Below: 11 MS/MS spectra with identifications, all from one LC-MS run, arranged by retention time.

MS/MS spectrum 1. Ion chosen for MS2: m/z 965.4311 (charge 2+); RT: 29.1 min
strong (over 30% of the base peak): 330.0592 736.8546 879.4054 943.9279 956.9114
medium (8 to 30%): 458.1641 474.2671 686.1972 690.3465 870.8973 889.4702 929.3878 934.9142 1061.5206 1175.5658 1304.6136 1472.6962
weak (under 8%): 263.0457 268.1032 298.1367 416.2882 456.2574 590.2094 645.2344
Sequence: (carb)-EGNNPAENGDAKTDQAQK
Confidence: 90%
Bond coverage: 8 of 17; Protein: Non-histone chromosomal protein HMG-17 (HMGN2, P05204); Location: 65-82
Peak labels: 956.9114 is precursor-NH3(2+), 736.8546 is y14(2+), 879.4054 is y17(2+), 889.4702 is y8, 1175.5658 is y11, 1472.6962 is y14, 1061.5206 is y10, 474.2671 is y4, 870.8973 is y17-NH3(2+), 1304.6136 is y12, 690.3465 is y6, 458.1641 is b4, 456.2574 is y4-H2O

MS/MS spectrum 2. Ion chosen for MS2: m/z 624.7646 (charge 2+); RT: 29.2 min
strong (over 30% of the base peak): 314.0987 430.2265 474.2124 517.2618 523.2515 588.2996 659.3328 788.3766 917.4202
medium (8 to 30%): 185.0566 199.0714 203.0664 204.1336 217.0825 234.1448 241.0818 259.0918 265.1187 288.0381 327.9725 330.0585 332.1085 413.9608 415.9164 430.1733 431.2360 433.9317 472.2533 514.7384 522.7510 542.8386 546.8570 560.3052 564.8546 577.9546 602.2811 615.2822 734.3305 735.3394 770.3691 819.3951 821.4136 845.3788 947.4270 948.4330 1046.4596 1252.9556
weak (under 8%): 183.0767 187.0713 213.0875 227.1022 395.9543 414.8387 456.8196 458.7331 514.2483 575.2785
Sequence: DSEEEAASPEGK
Confidence: 99%
Bond coverage: 8 of 11; Protein: Fanconi anemia group E protein (FANCE, Q9HB96); Location: 203-214
Peak labels: 659.3328 is y7, 430.2265 is y4, 588.2996 is y6, 517.2618 is y5, 917.4202 is y9, 788.3766 is y8, 314.0987 is b3-H2O, 204.1336 is y2, 203.0664 is b2, 1046.4596 is y10, 241.0818 is int(EE-H2O), 332.1085 is b3, 259.0918 is int(EE), 217.0825 is int(SE), 185.0566 is b2-H2O, 770.3691 is y8-H2O, 199.0714 is int(SE-H2O), 227.1022 is int(PE), 187.0713 is int(EG)

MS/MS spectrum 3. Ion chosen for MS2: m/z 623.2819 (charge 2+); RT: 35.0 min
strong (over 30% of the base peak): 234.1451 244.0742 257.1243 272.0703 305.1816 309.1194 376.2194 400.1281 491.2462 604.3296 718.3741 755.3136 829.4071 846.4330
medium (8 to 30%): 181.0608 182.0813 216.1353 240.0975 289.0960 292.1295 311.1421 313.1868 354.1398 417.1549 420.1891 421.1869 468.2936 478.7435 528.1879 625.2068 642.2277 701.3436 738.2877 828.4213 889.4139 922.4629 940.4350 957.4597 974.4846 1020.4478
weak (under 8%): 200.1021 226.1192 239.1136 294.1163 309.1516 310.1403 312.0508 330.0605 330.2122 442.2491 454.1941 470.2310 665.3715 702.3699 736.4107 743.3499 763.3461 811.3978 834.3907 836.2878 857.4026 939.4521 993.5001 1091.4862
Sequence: (pyro)-QC(cam)QQNLDAASK
Confidence: 99%
Bond coverage: 8 of 10; Protein: Mitotic spindle assembly checkpoint protein MAD1 (MAD1L1, Q9Y6D9); Location: 133-143
Peak labels: 718.3741 is y7, 491.2462 is y5, 272.0703 is b2, 604.3296 is y6, 234.1451 is y2, 400.1281 is b3, 376.2194 is y4, 829.4071 is y8-NH3, 305.1816 is y3, 755.3136 is b6, 846.4330 is y8, 244.0742 is a2, 257.1243 is int(QQ), 642.2277 is b5, 957.4597 is y9-NH3, 478.7435 is y9-H2O(2+), 417.1549 is int(C(cam)QQ), 528.1879 is b4, 625.2068 is b5-NH3, 828.4213 is y8-H2O, 216.1353 is y2-H2O, 701.3436 is y7-NH3, 738.2877 is b6-NH3, 289.0960 is int(C(cam)Q), 974.4846 is y9

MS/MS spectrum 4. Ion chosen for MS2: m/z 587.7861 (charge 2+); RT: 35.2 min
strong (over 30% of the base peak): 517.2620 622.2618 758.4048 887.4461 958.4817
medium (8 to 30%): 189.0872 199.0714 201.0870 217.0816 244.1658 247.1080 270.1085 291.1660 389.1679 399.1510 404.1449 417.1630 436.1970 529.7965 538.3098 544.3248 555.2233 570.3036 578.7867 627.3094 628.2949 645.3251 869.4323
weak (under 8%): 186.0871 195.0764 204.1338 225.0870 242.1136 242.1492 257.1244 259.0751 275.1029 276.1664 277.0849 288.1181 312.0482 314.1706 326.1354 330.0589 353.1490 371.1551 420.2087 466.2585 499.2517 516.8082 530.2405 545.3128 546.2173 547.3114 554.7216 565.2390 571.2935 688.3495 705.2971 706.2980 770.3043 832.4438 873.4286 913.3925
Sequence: N(deam)TAELQPESGK
Confidence: 99%
Bond coverage: 8 of 10; Protein: Protein phosphatase 1G (PPM1G, O15355); Location: 509-519
Peak labels: 517.2620 is y5, 758.4048 is y7, 958.4817 is y9, 887.4461 is y8, 628.2949 is y6-NH3, 270.1085 is b3-H2O, 199.0714 is b2-H2O, 291.1660 is y3, 417.1630 is b4, 645.3251 is y6, 201.0870 is int(AE), 189.0872 is a2, 217.0816 is b2, 399.1510 is b4-H2O, 627.3094 is y6-H2O, 869.4323 is y8-H2O, 389.1679 is a4, 242.1492 is int(LQ), 499.2517 is y5-H2O, 288.1181 is b3, 530.2405 is b5, 371.1551 is int(PESG), 314.1706 is int(AEL), 420.2087 is y4, 204.1338 is y2

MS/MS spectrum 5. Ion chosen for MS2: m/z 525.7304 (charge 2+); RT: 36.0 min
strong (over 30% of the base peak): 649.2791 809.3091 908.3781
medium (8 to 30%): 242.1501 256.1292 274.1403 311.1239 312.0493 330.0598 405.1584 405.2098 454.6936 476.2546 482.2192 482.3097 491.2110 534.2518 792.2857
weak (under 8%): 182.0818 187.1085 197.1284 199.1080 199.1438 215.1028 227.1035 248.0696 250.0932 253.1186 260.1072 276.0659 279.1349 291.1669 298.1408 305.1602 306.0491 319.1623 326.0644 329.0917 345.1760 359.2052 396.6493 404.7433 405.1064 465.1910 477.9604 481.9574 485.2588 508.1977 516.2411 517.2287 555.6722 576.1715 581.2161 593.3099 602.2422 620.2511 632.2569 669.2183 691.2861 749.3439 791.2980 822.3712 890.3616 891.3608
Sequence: (carb)-VVC(cam)DENGSK
Confidence: 99%
Bond coverage: 6 of 8
Peak labels: 809.3091 is y7, 908.3781 is y8, 649.2791 is y6, 405.1584 is y7(2+), 534.2518 is y5, 454.6936 is y8(2+), 792.2857 is y7-NH3, 274.1403 is y3-NH3, 405.2098 is y4, 242.1501 is b2, 291.1669 is y3, 260.1072 is int(VC(cam)), 791.2980 is y7-H2O, 248.0696 is int(C(cam)D-CO), 516.2411 is y5-H2O, 517.2287 is y5-NH3, 396.6493 is y7-NH3(2+), 276.0659 is int(C(cam)D), 632.2569 is y6-NH3, 890.3616 is y8-H2O, 405.1064 is int(C(cam)DE)

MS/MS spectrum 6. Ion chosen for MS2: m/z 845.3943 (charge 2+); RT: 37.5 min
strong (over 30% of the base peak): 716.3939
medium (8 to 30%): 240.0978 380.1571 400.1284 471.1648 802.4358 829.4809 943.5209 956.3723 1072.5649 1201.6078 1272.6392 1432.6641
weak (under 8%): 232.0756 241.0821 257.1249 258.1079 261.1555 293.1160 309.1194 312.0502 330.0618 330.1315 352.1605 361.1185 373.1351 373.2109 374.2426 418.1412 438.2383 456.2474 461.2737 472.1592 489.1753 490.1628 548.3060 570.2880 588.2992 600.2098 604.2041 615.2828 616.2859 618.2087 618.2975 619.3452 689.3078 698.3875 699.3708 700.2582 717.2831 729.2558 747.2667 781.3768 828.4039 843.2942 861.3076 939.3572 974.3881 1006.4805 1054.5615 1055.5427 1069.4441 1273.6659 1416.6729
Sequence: EQC(cam)AEENIPASSLNK
Confidence: 99%
Bond coverage: 12 of 14; Protein: Integrator complex subunit 6 (INTS6, Q9UL03); Location: 781-795
Peak labels: 716.3939 is y7, 400.1284 is b3-H2O, 1201.6078 is y11, 1072.5649 is y10, 1272.6392 is y12, 943.5209 is y9, 1432.6641 is y13, 471.1648 is b4-H2O, 240.0978 is b2-H2O, 956.3723 is b8-H2O, 829.4809 is y8, 258.1079 is b2, 600.2098 is b5-H2O, 548.3060 is y5, 261.1555 is y2, 361.1185 is int(C(cam)AE), 974.3881 is b8, 461.2737 is y4, 418.1412 is b3, 699.3708 is y7-NH3, 490.1628 is int(C(cam)AEE), 698.3875 is y7-H2O, 619.3452 is y6, 1055.5427 is y10-NH3, 232.0756 is int(C(cam)A), 373.1351 is int(EEN), 729.2558 is b6-H2O, 861.3076 is b7, 747.2667 is b6, 374.2426 is y3, 843.2942 is b7-H2O, 456.2474 is int(PASSL), 1054.5615 is y10-H2O, 570.2880 is int(PASSLN), 489.1753 is b4, 241.0821 is b2-NH3, 618.2087 is b5, 330.1315 is int(AEE)

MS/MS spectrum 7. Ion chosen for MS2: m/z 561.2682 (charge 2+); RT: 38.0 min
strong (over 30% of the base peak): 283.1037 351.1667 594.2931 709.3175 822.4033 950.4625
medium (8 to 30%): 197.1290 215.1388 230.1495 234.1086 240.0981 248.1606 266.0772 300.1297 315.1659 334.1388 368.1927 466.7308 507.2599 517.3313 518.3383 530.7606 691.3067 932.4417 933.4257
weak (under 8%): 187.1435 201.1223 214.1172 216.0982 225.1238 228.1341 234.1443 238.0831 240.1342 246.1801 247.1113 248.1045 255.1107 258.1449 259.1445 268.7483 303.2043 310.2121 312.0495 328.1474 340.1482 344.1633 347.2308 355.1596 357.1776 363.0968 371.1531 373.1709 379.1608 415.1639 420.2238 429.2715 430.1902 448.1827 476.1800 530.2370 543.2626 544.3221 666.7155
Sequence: (carb)-QQLDSC(cam)VTK
Confidence: 99%
Bond coverage: 7 of 8; Protein: Protein FAM136A (FAM136A, Q96C01); Location: 105-113
Peak labels: 709.3175 is y6, 822.4033 is y7, 594.2931 is y5, 950.4625 is y8, 283.1037 is b2-NH3, 248.1606 is y2, 933.4257 is y8-NH3, 300.1297 is b2, 230.1495 is y2-H2O, 507.2599 is y4, 932.4417 is y8-H2O, 466.7308 is y8-H2O(2+), 691.3067 is y6-H2O, 363.0968 is int(DSC(cam)), 347.2308 is y3, 355.1596 is y6(2+), 201.1223 is int(VT), 357.1776 is int(QLD), 476.1800 is int(LDSC(cam))

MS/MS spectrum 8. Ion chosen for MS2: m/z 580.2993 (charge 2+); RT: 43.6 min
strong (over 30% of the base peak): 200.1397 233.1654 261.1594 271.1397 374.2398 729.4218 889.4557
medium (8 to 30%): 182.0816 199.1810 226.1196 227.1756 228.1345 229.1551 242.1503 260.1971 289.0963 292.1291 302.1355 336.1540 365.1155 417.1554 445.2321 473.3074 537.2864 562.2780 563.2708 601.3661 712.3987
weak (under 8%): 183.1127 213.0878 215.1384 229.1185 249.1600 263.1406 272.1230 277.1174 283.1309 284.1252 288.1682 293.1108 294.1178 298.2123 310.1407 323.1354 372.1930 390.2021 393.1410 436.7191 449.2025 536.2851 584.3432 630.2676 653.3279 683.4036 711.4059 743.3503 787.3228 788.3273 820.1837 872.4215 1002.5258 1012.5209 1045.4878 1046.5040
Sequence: (carb)-NIC(cam)QQVNIK
Confidence: 99%
Bond coverage: 6 of 8; Protein: Eukaryotic translation initiation factor 3 subunit A (EIF3A, Q14152); Location: 76-84
Peak labels: 889.4557 is y7, 729.4218 is y6, 374.2398 is y3, 271.1397 is b2, 445.2321 is y7(2+), 473.3074 is y4, 712.3987 is y6-NH3, 601.3661 is y5, 260.1971 is y2, 417.1554 is int(C(cam)QQ), 584.3432 is y5-NH3, 436.7191 is y7-NH3(2+), 872.4215 is y7-NH3

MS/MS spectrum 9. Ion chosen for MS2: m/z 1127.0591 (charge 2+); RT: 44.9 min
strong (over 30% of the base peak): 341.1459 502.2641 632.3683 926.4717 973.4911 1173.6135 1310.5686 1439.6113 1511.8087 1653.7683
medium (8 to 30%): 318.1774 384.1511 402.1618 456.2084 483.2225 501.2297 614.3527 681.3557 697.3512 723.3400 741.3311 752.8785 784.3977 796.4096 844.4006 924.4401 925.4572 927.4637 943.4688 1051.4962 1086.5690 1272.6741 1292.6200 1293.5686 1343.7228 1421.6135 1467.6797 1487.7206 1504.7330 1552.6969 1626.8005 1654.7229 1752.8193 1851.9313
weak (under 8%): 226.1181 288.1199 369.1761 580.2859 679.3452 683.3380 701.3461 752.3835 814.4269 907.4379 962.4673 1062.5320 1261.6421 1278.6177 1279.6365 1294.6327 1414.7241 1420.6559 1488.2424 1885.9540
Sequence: LASEPQDPAAVSLPTSSVPETR as its M+1 isotope
Confidence: 90%
Bond coverage: 8 of 21
Peak labels: 973.4911 is y9, 1511.8087 is y15, 341.1459 is int(PQD), 1173.6135 is y11, 502.2641 is y4, 926.4717 is y18(2+), 1272.6741 is y12, 741.3311 is b7, 1851.9313 is y18, 723.3400 is b7-H2O, 1086.5690 is y10, 1343.7228 is y13, 1279.6365 is b13, 1261.6421 is b13-H2O, 288.1199 is int(ASE), 962.4673 is b10-H2O

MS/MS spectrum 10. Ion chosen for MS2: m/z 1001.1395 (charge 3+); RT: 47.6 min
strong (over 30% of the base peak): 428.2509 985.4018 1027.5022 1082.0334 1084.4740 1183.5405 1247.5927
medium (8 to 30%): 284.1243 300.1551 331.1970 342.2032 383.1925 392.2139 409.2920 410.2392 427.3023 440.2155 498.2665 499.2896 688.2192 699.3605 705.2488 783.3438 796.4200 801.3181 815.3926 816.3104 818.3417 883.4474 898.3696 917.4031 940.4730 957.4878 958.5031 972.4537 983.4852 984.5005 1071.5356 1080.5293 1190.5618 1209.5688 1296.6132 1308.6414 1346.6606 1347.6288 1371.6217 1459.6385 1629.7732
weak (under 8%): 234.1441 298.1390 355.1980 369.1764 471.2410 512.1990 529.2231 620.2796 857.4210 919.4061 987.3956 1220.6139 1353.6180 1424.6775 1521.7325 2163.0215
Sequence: LIDLEDSADVGDQPGEVGYSGSPAEAPPSK as its M+1 isotope
Confidence: 90%
Bond coverage: 17 of 29; Protein: RalBP1-associated Eps domain-containing protein 1 (REPS1, Q96D71); Location: 371-400
Peak labels: 428.2509 is y4, 1247.5927 is y13, 1027.5022 is y11, 940.4730 is y10, 796.4200 is y8, 284.1243 is int(PGE), 815.3926 is y17(2+), 499.2896 is y5, 972.4537 is b9, 1371.6217 is b13, 1346.6606 is y14, 342.2032 is b3, 1071.5356 is b10, 1190.5618 is y12, 331.1970 is y3, 883.4474 is y9, 383.1925 is int(PGEV), 410.2392 is y4-H2O, 699.3605 is b6, 440.2155 is int(PGEVG), 1629.7732 is y17, 857.4210 is b8, 298.1390 is int(PAE), 1353.6180 is b13-H2O, 234.1441 is y2, 369.1764 is int(PAEA)

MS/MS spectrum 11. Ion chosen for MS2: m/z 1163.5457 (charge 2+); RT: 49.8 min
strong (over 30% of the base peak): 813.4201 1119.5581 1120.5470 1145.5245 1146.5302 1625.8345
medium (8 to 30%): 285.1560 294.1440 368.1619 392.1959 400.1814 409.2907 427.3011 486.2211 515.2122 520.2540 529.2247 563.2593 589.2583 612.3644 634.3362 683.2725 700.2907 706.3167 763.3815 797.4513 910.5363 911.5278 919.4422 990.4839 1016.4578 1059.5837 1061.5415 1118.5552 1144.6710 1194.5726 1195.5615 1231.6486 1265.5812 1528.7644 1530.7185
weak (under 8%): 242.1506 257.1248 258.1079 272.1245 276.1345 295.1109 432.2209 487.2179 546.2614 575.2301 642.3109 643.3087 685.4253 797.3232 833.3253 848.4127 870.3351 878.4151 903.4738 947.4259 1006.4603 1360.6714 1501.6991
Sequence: AGQEEGQPPAEGLAAASVVMAADR as its M+1 isotope
Confidence: 85%
Bond coverage: 7 of 23; Protein: Testis-specific Y-encoded-like protein 1 (TSPYL1, Q9H0U9); Location: 96-119
Peak labels: 1625.8345 is y17, 813.4201 is y17(2+), 1231.6486 is y13, 1061.5415 is y11, 700.2907 is b7, 563.2593 is y5, 515.2122 is b5, 487.2179 is a5, 257.1248 is b3, 947.4259 is b10-H2O, 258.1079 is int(AEG), 242.1506 is int(GLA), 432.2209 is y4

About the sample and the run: The sample was taken from Homo sapiens. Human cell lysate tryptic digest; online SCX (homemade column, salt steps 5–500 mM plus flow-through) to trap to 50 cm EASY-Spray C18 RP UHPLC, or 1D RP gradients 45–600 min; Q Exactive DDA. Sample conditions: run type: fraction series; material: cell lysate tryptic digest; method: 2D SCX-RP UHPLC-MS/MS, short gradients; fraction: SCX flow-through. The sample was digested using trypsin. Peptide fragmentation: HCD.